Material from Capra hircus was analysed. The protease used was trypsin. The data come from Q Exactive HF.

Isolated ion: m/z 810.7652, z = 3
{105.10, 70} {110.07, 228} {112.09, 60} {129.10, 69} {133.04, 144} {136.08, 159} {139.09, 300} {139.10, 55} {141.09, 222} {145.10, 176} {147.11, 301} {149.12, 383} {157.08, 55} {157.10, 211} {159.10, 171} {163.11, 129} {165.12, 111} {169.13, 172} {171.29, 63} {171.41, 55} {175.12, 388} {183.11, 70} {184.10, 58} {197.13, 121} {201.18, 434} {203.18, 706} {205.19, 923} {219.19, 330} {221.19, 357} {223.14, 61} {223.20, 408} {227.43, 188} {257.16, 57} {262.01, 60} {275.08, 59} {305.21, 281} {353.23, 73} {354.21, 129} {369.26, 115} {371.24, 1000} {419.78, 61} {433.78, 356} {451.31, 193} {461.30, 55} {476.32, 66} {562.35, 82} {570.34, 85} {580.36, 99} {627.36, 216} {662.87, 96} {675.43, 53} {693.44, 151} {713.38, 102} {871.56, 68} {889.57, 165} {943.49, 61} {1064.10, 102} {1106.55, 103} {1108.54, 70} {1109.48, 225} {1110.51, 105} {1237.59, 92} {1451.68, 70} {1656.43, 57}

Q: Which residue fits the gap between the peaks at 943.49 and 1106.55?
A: A difference of 163.06 is observed; it matches tyrosine (Y), residue mass 163.06.

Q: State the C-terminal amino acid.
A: Arginine [R].

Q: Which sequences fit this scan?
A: (+304.21)-K(+304.21)EIC(+57.02)NAYTELNDPVR
Assignment confidence: 99%
Other possibilities: -

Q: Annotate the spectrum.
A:
112.09: imm R-NH3
133.04: imm C(cam)
136.08: imm Y
175.12: y1
257.16: y2-NH3
305.21: tag ion
353.23: y3-H2O
354.21: y3-NH3
369.26: b1^2
371.24: y3
433.78: b2^2
570.34: b4^2
627.36: b5^2
662.87: b6^2
713.38: y6
943.49: y8
1106.55: y9
1451.68: y12

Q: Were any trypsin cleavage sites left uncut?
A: The enzyme failed to cut after K1, giving a count of 1.

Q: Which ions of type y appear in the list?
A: y1, y3, y6, y8, y9 and y12.

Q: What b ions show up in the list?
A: b1, b2, b4, b5 and b6.

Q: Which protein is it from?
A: Lysine--tRNA ligase (KARS1, A0A452EJX4), residues 519 to 533 (other genes whose proteins hold it: 1).